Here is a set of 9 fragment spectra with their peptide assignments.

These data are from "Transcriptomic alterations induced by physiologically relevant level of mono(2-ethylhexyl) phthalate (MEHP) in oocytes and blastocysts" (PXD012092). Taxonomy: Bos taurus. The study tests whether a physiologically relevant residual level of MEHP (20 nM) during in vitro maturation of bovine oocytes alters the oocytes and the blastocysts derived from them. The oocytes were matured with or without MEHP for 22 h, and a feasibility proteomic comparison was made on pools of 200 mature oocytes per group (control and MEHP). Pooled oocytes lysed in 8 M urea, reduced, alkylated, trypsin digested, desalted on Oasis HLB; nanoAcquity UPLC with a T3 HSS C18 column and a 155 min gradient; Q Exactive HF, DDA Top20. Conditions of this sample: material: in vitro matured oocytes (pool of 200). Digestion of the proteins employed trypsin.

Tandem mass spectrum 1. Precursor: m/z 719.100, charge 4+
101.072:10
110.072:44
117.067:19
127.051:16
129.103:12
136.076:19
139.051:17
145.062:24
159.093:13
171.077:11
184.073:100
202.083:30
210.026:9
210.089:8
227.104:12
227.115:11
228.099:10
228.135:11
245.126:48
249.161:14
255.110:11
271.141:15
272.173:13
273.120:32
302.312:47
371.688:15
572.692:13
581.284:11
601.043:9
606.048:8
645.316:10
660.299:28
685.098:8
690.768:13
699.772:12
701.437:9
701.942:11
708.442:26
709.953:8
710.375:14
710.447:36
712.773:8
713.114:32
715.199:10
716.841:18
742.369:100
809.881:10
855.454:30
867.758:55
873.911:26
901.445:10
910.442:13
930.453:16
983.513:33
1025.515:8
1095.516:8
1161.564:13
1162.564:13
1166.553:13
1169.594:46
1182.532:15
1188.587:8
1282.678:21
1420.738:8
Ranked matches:
* GSGAPESTHDDSITVHLWQLPNQMPR [0.90]
Molecular formula: C123H189N37O41S
Monoisotopic mass: 2872.3562 Da
Explained intensity: 55%
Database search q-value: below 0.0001
Stretches of unproven order: G1-S2, P5-H9, D10-V15, N22-M24, P25-R26
What each peak is: 272.173 is y2, 645.316 is y5, 742.369 is y6, 371.688 is y6^2, 855.454 is y7, 983.513 is y8, 1169.594 is y9, 1282.678 is y10, 710.375 is y11^2, 1025.515 is y17^2, 867.758 is y22^3, 910.442 is y24^3, 145.062 is b2, 202.083 is b3, 273.120 is b4, 127.051 is b2-H2O, 184.073 is b3-H2O, 255.110 is b4-H2O, 117.067 is a2, 245.126 is a4, 227.104 is internal-PE, 101.072 is Q immonium, 110.072 is H immonium, 159.093 is W immonium

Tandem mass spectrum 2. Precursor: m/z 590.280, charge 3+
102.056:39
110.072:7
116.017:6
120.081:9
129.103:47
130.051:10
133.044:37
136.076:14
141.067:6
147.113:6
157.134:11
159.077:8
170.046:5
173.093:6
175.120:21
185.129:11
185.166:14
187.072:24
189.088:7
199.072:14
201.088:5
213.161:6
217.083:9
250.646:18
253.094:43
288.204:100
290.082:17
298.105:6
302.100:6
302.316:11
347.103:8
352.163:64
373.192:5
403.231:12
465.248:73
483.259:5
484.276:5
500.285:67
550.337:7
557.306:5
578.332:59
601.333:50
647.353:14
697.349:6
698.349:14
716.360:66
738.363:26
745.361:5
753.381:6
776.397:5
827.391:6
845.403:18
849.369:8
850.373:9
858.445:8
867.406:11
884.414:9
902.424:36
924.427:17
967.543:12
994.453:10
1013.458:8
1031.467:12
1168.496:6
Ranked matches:
* DHVLLC[Carbamidomethyl]EGEDTPDLR [0.99]
Molecular formula: C73H117N21O28S
Monoisotopic mass: 1767.8098 Da
Explained intensity: 79%
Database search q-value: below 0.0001
Stretches of unproven order: D1-H2
What each peak is: 175.120 is y1, 288.204 is y2, 403.231 is y3, 500.285 is y4, 250.646 is y4^2, 601.333 is y5, 716.360 is y6, 845.403 is y7, 902.424 is y8, 1031.467 is y9, 253.094 is b2, 352.163 is b3, 465.248 is b4, 578.332 is b5, 738.363 is b6, 867.406 is b7, 924.427 is b8, 1168.496 is b10, 483.259 is y4-NH3, 698.349 is y6-H2O, 884.414 is y8-H2O, 1013.458 is y9-H2O, 550.337 is a5, 159.077 is internal-EG-CO, 185.166 is internal-VL-CO, 187.072 is internal-EG, 189.088 is internal-DT-CO, 199.072 is internal-DT-H2O, 213.161 is internal-VL, 217.083 is internal-DT, 290.082 is internal-C[Carbamidomethyl]E, 302.100 is internal-GED, 347.103 is internal-C[Carbamidomethyl]EG, 102.056 is E immonium, 110.072 is H immonium, 133.044 is C(cam) immonium

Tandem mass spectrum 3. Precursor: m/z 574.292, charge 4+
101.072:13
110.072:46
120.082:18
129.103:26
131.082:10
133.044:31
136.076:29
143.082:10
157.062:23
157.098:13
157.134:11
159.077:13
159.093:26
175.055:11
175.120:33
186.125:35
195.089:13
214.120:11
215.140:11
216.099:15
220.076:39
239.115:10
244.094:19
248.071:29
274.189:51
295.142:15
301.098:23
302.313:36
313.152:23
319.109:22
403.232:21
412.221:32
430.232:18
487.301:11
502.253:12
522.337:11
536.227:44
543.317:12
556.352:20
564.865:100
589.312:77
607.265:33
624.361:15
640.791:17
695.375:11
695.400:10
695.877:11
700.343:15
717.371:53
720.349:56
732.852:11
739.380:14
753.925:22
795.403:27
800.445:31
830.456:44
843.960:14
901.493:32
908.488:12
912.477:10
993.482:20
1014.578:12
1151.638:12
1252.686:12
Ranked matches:
* C[Carbamidomethyl]SASTTSPLHTHLALQWEVR [0.99]
Molecular formula: C99H156N30O31S
Monoisotopic mass: 2293.1273 Da
Explained intensity: 48%
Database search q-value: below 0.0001
Stretches of unproven order: C1-S2, S4-T6, P8-L9
What each peak is: 175.120 is y1, 274.189 is y2, 403.232 is y3, 589.312 is y4, 717.371 is y5, 830.456 is y6, 901.493 is y7, 1014.578 is y8, 1151.638 is y9, 1252.686 is y10, 695.375 is y11^2, 800.445 is y13^2, 843.960 is y14^2, 248.071 is b2, 319.109 is b3, 640.791 is b12^2, 732.852 is b14^2, 700.343 is y5-NH3, 301.098 is b3-H2O, 133.044 is a1, 220.076 is a2, 131.082 is internal-SA-CO, 159.077 is internal-SA, 239.115 is internal-HT, 101.072 is Q immonium, 110.072 is H immonium, 159.093 is W immonium, 695.877 is y11^2+i

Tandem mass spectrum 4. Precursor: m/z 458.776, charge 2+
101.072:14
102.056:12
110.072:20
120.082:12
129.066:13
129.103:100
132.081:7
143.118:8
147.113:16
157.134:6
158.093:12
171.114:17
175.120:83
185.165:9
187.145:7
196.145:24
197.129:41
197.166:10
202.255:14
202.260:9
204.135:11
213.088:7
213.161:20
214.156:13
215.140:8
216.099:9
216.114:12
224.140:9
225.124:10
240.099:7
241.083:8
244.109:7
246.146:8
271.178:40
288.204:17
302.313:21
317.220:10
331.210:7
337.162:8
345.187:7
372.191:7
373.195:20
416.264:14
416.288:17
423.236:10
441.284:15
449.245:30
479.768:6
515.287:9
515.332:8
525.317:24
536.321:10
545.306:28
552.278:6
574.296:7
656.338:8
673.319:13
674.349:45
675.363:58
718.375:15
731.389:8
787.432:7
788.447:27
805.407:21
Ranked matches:
* KIC[Carbamidomethyl]AIGVR [0.99]
Molecular formula: C39H73N13O10S
Monoisotopic mass: 915.5324 Da
Explained intensity: 18%
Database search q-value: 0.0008
Stretches of unproven order: A4-I5, G6-V7
What each peak is: 175.120 is y1, 331.210 is y3, 515.332 is y5, 675.363 is y6, 788.447 is y7, 158.093 is y1-NH3

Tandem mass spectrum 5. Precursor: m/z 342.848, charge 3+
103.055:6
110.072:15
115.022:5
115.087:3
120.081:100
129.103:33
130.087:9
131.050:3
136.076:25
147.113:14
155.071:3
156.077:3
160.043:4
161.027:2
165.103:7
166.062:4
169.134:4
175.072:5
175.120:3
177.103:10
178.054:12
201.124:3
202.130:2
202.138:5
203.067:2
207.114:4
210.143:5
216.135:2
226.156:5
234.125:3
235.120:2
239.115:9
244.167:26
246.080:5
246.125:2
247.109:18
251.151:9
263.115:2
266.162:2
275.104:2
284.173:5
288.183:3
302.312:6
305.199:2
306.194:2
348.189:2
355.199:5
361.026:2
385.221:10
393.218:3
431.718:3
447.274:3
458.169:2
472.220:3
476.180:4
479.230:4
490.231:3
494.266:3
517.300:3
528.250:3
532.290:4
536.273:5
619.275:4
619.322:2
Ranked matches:
* FQSKYEPK [0.90]
Molecular formula: C48H71N11O14
Monoisotopic mass: 1025.5182 Da
Explained intensity: 49%
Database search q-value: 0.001
Stretches of unproven order: F1-K4, Y5-E6
What each peak is: 147.113 is y1, 244.167 is y2, 536.273 is y4, 129.103 is y1-H2O, 130.087 is y1-NH3, 226.156 is y2-H2O, 355.199 is y3-H2O, 431.718 is y7-NH3^2, 216.135 is internal-SK, 120.081 is F immonium, 136.076 is Y immonium

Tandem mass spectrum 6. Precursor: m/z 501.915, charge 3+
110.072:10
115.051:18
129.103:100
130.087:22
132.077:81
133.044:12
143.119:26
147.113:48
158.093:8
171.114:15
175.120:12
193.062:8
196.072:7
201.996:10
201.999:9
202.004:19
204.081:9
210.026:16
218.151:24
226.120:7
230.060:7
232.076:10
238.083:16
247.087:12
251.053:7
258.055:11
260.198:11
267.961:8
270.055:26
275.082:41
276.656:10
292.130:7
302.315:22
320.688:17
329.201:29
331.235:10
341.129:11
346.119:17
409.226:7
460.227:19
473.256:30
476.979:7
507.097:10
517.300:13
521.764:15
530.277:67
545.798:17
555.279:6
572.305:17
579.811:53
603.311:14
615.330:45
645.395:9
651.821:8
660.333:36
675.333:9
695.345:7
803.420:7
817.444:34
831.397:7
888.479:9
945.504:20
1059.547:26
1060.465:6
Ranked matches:
* NC[Carbamidomethyl]AVNGAGDKGEIAK [0.99]
Molecular formula: C60H102N20O23S
Monoisotopic mass: 1502.7147 Da
Explained intensity: 56%
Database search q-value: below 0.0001
Stretches of unproven order: G8-D9, G11-E12
What each peak is: 147.113 is y1, 218.151 is y2, 331.235 is y3, 517.300 is y5, 645.395 is y6, 817.444 is y8, 409.226 is y8^2, 888.479 is y9, 945.504 is y10, 473.256 is y10^2, 1059.547 is y11, 530.277 is y11^2, 579.811 is y12^2, 615.330 is y13^2, 695.345 is y14^2, 275.082 is b2, 346.119 is b3, 129.103 is y1-H2O, 130.087 is y1-NH3, 521.764 is y11-NH3^2, 258.055 is b2-NH3, 247.087 is a2, 143.119 is internal-AV-CO, 171.114 is internal-AV, 204.081 is internal-C[Carbamidomethyl]A-CO, 232.076 is internal-C[Carbamidomethyl]A, 133.044 is C(cam) immonium

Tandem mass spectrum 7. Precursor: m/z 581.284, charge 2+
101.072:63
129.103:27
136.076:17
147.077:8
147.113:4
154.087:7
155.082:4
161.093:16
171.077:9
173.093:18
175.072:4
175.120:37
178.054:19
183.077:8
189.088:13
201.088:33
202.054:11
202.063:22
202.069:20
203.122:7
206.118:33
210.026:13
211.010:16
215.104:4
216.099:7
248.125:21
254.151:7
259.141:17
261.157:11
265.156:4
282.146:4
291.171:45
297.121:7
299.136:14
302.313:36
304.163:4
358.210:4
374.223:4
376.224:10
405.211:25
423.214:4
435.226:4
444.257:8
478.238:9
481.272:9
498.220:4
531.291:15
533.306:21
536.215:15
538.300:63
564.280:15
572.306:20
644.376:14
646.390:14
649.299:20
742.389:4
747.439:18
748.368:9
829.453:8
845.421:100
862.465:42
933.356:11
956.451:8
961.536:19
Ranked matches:
* TSQPVLC[Carbamidomethyl]DNK [0.99]
Molecular formula: C47H80N14O18S
Monoisotopic mass: 1160.5496 Da
Explained intensity: 30%
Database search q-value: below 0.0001
Stretches of unproven order: T1-S2, C7-D8
What each peak is: 147.113 is y1, 261.157 is y2, 536.215 is y4, 649.299 is y5, 748.368 is y6, 845.421 is y7, 423.214 is y7^2, 189.088 is b2, 129.103 is y1-H2O, 956.451 is y8-NH3, 478.238 is y8-H2O^2, 171.077 is b2-H2O, 299.136 is b3-H2O, 161.093 is a2, 101.072 is Q immonium

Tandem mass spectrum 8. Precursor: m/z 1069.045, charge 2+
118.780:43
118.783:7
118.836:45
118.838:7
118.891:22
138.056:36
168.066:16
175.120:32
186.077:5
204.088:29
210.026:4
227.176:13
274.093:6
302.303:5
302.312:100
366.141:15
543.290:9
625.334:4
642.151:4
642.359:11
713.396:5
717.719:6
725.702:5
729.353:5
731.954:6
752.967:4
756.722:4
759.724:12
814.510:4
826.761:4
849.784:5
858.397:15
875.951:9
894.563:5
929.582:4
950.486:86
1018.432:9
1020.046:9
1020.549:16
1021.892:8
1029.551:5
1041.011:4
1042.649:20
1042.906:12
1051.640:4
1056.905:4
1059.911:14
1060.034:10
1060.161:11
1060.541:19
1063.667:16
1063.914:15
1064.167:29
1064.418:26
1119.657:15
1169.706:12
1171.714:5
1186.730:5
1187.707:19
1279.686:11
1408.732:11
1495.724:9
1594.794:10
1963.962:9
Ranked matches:
* GSLERGEEC[Carbamidomethyl]PPVLAPQLER [0.90]
Molecular formula: C90H149N27O31S
Monoisotopic mass: 2136.0634 Da
Explained intensity: 20%
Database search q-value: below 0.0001
Stretches of unproven order: G1-E4, G6-E7, P10-L13, P15-E18
What each peak is: 175.120 is y1, 642.359 is y5, 713.396 is y6, 1119.657 is y10, 1279.686 is y11, 1408.732 is y12, 1594.794 is y14, 875.951 is y15^2, 543.290 is b5, 729.353 is b7, 858.397 is b8, 1018.432 is b9, 1495.724 is b14, 625.334 is y5-NH3, 1060.034 is precursor-H2O^2, 1060.541 is precursor-H2O^2+i

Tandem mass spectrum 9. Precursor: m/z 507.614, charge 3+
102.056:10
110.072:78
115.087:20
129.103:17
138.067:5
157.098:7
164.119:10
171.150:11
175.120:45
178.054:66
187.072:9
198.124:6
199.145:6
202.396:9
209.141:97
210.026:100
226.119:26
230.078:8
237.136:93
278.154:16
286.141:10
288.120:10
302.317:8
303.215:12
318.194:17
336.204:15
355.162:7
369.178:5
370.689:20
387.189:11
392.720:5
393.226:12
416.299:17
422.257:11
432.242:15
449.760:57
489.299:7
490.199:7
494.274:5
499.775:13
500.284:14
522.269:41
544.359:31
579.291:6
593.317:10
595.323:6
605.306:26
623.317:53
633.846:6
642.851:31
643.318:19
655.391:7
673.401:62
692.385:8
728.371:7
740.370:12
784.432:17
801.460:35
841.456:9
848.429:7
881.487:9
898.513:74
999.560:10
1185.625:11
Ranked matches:
* HVVGETPQEQLKR [0.99]
Molecular formula: C65H109N21O21
Monoisotopic mass: 1519.8107 Da
Explained intensity: 74%
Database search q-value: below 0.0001
Stretches of unproven order: none
What each peak is: 175.120 is y1, 303.215 is y2, 416.299 is y3, 544.359 is y4, 673.401 is y5, 801.460 is y6, 898.513 is y7, 449.760 is y7^2, 999.560 is y8, 500.284 is y8^2, 1185.625 is y10, 593.317 is y10^2, 642.851 is y11^2, 692.385 is y12^2, 237.136 is b2, 336.204 is b3, 393.226 is b4, 522.269 is b5, 623.317 is b6, 848.429 is b8, 655.391 is y5-H2O, 784.432 is y6-NH3, 392.720 is y6-NH3^2, 881.487 is y7-NH3, 633.846 is y11-H2O^2, 318.194 is b3-H2O, 605.306 is b6-H2O, 209.141 is a2, 494.274 is a5, 595.323 is a6, 129.103 is internal-VG-CO, 157.098 is internal-VG, 171.150 is internal-VV-CO, 187.072 is internal-GE, 198.124 is internal-PQ-CO, 199.145 is internal-VV, 226.119 is internal-PQ, 286.141 is internal-VGE, 288.120 is internal-GET, 355.162 is internal-PQE, 387.189 is internal-VGET, 102.056 is E immonium, 110.072 is H immonium